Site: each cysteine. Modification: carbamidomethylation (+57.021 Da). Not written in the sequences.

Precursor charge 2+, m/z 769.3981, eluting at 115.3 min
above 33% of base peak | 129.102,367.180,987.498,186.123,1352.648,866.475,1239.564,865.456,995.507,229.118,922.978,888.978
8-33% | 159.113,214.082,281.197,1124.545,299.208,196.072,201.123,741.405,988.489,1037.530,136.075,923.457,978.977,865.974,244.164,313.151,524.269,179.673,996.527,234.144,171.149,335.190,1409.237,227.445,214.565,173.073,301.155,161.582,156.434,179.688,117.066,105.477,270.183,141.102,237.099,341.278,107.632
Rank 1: GKLDEEGYLSLTGR, 0.90
Calculated mass: 1536.7784 Da
Matched intensity: 27%
Organism: Physcomitrium patens
Measured neutral mass: 1536.782 Da
Residues whose order the peaks leave open: G1-K2, G7-R14
Peak annotations: imm. Y at 136.075; b2 at 186.123; b3-H2O at 281.197; b3 at 299.208; y8 at 866.475; y9 at 995.507; y10 at 1124.545; y11 at 1239.564; y12 at 1352.648

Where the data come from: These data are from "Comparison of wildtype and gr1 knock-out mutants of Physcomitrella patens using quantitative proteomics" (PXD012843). Sampled organism(s): Physcomitrium patens. Sample conditions: material: protonema; treatment: low light; mixed genotypes: wild type background (plastid roGFP2 sensor line) and gr1 knockout. Enzyme: trypsin. MS2 spectra: HCD, acquired on Q Exactive.